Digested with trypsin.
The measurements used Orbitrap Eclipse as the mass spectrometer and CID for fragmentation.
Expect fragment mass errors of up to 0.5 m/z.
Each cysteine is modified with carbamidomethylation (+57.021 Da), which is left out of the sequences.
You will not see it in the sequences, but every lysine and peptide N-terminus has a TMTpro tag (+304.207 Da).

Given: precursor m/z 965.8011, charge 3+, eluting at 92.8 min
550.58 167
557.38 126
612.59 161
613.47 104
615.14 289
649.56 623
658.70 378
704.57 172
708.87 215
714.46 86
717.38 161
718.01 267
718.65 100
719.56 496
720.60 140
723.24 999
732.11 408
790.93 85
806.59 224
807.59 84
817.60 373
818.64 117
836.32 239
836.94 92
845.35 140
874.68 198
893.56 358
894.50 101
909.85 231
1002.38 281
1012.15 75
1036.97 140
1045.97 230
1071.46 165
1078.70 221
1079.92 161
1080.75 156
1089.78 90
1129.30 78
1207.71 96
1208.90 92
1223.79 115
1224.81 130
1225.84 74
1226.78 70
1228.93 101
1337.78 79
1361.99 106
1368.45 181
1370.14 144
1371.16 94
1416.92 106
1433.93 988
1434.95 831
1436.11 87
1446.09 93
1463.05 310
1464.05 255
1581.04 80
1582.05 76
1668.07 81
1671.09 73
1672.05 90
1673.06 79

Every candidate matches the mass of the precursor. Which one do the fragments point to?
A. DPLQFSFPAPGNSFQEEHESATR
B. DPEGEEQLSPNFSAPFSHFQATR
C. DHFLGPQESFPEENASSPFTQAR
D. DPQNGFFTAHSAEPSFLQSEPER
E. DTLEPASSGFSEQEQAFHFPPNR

Answer: C
Matching the b and y ions to the spectrum gives 2 for A, 1 for B, 24 for C, 2 for D and 2 for E.

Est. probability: 99%
Ion assignments: {"550.58": "b7^2", "557.38": "b2", "615.14": "b8^2", "658.70": "b9^2", "704.57": "b3", "717.38": "y13^2", "719.56": "y6", "720.60": "y6 isotope", "732.11": "b10^2", "790.93": "y14^2", "806.59": "y7", "807.59": "y7 isotope", "817.60": "b4", "818.64": "b4 isotope", "836.32": "b12-H2O^2", "845.35": "b12^2", "874.68": "b5", "893.56": "y8", "894.50": "y8 isotope", "909.85": "b13^2", "1002.38": "b15^2", "1045.97": "b16^2", "1078.70": "y10", "1207.71": "y11", "1208.90": "y11 isotope", "1228.93": "b8", "1433.93": "y13", "1434.95": "y13 isotope", "1463.05": "b10", "1464.05": "b10 isotope", "1581.04": "y14", "1582.05": "y14 isotope", "1668.07": "y15", "1671.09": "b12-H2O"}